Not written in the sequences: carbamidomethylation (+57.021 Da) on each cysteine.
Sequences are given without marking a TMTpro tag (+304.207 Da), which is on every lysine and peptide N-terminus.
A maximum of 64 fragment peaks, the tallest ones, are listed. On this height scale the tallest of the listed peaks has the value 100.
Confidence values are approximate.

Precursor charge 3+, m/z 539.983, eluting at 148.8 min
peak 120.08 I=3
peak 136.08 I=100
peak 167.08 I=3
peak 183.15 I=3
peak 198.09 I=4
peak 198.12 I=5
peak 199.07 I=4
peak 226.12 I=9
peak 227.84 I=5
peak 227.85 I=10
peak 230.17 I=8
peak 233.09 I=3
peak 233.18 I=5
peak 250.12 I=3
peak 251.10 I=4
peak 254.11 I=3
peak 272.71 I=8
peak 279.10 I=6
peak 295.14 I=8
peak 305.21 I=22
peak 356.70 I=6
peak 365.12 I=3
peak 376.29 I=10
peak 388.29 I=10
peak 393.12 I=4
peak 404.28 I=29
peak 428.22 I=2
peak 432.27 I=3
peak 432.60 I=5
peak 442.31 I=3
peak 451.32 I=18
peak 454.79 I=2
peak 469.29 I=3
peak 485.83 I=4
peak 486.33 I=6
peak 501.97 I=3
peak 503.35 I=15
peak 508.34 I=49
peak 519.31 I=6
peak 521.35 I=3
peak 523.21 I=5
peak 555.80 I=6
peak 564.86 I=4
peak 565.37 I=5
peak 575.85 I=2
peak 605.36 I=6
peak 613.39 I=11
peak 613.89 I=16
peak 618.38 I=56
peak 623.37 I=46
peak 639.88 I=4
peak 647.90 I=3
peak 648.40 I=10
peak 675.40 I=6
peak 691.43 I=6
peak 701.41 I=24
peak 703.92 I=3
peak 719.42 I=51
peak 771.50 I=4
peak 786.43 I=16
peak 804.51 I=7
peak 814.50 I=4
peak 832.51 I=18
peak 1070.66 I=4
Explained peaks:
451.32: y1
508.34: y2
623.37: y3
786.43: y4
404.28: b1
503.35: b2
618.38: b3
719.42: b4
832.51: b5
605.36: y3-H2O
701.41: b4-H2O
814.50: b5-H2O
376.29: a1
691.43: a4
804.51: a5
251.10: int. YD-CO
279.10: int. YD
136.08: immonium Y
305.21: tag ion
Candidate peptides:
1) VVDTLYDGK [secure, 99%]
Mods: only the fixed ones
Formula: C61[13C]14H122N12[15N]4O22
Share of listed intensity explained: 68%
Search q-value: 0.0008
Organism: Homo sapiens
Residues the ladder does not order: none

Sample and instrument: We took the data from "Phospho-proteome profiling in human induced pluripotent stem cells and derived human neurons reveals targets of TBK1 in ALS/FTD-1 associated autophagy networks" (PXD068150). The biological material was derived from Homo sapiens. The sample: method: TMTpro 18-plex, Orbitrap HCD MS2. Enzyme: trypsin. Fragmentation method: HCD.